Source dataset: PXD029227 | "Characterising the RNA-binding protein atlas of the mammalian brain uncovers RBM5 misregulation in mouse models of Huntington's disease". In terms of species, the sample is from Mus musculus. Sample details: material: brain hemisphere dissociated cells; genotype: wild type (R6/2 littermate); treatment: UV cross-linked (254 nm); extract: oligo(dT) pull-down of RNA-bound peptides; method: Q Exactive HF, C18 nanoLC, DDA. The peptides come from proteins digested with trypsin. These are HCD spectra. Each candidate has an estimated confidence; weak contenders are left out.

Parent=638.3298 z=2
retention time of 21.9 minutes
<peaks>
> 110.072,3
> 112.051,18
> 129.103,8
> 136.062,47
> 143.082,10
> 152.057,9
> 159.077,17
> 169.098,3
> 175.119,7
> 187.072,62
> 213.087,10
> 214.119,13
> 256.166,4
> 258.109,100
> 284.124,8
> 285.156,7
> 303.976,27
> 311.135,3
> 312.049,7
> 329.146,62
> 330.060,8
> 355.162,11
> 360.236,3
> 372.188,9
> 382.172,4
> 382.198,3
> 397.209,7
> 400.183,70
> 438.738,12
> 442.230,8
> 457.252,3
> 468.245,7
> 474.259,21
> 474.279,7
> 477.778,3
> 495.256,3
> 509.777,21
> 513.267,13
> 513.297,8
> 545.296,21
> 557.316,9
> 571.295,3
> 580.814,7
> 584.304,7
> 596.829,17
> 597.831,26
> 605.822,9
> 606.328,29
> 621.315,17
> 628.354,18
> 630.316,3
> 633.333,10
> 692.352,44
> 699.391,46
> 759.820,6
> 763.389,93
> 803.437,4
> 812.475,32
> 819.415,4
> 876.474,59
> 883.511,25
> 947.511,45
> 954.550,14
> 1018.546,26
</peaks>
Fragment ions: 129.103 [y1-H2O], 143.082 [internal AA], 159.077 [a2], 187.072 [b2], 214.119 [internal AAA], 256.166 [internal AAL], 258.109 [b3], 285.156 [internal AAAA], 311.135 [b4-H2O], 329.146 [b4], 360.236 [y3], 372.188 [a5], 382.172 [b5-H2O], 382.198 [y7(2+)], 400.183 [b5], 438.738 [y8(2+)], 457.252 [y4-NH3], 474.259 [y9(2+)], 474.279 [y4], 477.778 [y10-CH4SO(2+)], 495.256 [b6-H2O], 509.777 [y10(2+)], 513.267 [b6], 513.297 [y11-CH4SO(2+)], 545.296 [y11(2+)], 557.316 [y5-CH4SO], 580.814 [y12(2+)], 584.304 [b7], 606.328 [prec-CH4SO(2+)], 621.315 [y5], 628.354 [y6-CH4SO], 692.352 [y6], 699.391 [y7-CH4SO], 763.389 [y7], 812.475 [y8-CH4SO], 876.474 [y8], 883.511 [y9-CH4SO], 947.511 [y9], 954.550 [y10-CH4SO], 1018.546 [y10]
Candidate sequences: {"DAAAALAAM[+15.9949]NGRK": 0.99}
Elemental formula: C51H90N18O18S | Calculated mass: 1274.6401 Da | Error: +3.9 ppm | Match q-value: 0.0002 | Protein match: Nucleolysin TIAR (Tial1, P70318) | Location: 77-89 | Observed mass: 1274.645 Da